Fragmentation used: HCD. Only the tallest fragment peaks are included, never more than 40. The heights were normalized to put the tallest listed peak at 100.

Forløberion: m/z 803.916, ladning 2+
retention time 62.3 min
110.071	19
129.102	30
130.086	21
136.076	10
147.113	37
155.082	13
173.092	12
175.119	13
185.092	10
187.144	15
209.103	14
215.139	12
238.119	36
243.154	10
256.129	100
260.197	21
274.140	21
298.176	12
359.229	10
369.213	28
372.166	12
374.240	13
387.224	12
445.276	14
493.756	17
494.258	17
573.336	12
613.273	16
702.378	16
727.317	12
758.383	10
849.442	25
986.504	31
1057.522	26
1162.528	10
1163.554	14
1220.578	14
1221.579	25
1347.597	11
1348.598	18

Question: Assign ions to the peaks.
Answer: y1 = 147.113, y2 = 260.197, y3 = 374.240, y4 = 445.276, y5 = 573.336, y6 = 702.378, y7 = 849.442, y8 = 986.504, y8++ = 493.756, b2 = 173.092, b3 = 274.140, b4 = 387.224, b7 = 758.383, y1-H2O = 129.102, y1-NH3 = 130.086, b2-H2O = 155.082, b3-H2O = 256.129, b4-H2O = 369.213, a4 = 359.229, internal-TL-CO = 187.144, internal-AH = 209.103, internal-TL = 215.139, internal-YAH = 372.166, Imm-H = 110.071, Imm-Y = 136.076, y8++ isotope = 494.258

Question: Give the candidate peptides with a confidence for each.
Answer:
  ATTLYAHFEQANIK - 0.99

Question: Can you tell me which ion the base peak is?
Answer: m/z 256.129 is identified as b3-H2O, representing the first 3 residues (ATT), charge 1+ after loss of water.

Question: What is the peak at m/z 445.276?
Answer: m/z 445.276 is due to y4, that is, the last 4 residues (ANIK), charge 1+.